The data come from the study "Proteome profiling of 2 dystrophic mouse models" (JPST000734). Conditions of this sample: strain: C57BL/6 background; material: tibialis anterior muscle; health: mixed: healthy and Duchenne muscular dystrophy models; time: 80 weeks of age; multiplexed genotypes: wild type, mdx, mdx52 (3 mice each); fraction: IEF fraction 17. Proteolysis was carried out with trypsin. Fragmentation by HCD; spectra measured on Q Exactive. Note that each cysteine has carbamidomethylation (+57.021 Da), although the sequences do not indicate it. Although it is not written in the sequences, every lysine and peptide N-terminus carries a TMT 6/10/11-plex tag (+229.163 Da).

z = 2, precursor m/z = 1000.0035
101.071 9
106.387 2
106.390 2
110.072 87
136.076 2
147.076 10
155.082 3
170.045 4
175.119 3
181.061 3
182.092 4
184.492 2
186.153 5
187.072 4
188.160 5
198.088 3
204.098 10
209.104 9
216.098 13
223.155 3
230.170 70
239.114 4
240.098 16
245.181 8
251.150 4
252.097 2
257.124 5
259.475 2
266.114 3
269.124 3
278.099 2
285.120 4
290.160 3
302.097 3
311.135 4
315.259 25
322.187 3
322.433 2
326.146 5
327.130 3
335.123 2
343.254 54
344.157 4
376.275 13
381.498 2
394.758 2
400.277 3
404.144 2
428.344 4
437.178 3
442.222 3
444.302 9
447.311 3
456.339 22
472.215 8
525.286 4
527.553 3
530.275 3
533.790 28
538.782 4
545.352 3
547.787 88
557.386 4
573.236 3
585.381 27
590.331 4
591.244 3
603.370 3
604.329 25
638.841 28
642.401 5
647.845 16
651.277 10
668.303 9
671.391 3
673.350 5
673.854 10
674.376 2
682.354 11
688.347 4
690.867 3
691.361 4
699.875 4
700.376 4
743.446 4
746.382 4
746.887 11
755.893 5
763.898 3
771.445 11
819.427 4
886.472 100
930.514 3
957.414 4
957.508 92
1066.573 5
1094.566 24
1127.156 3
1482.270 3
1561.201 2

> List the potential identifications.
LLEGEDAHLSSQQASGQ (confidence 0.99)

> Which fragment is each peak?
147.08: y1 | 204.10: y2 | 343.25: b1 | 456.34: b2 | 585.38: b3 | 642.40: b4 | 771.45: b5 | 886.47: b6 | 957.51: b7 | 1094.57: b8 | 547.79: b8^2+ | 604.33: b9^2+ | 647.85: b10^2+ | 691.36: b11^2+ | 819.43: b13^2+ | 187.07: y2-NH3 | 344.16: y4-H2O | 472.22: y5-H2O | 538.78: b8-H2O^2+ | 638.84: b10-H2O^2+ | 682.35: b11-H2O^2+ | 746.38: b12-H2O^2+ | 315.26: a1 | 428.34: a2 | 557.39: a3 | 743.45: a5 | 1066.57: a8 | 198.09: int. SQ-H2O | 209.10: int. AH | 216.10: int. SQ | 223.16: int. HL-CO | 251.15: int. HL | 257.12: int. QQ | 302.10: int. GED | 322.19: int. AHL | 101.07: immonium Q | 110.07: immonium H | 230.17: whole tag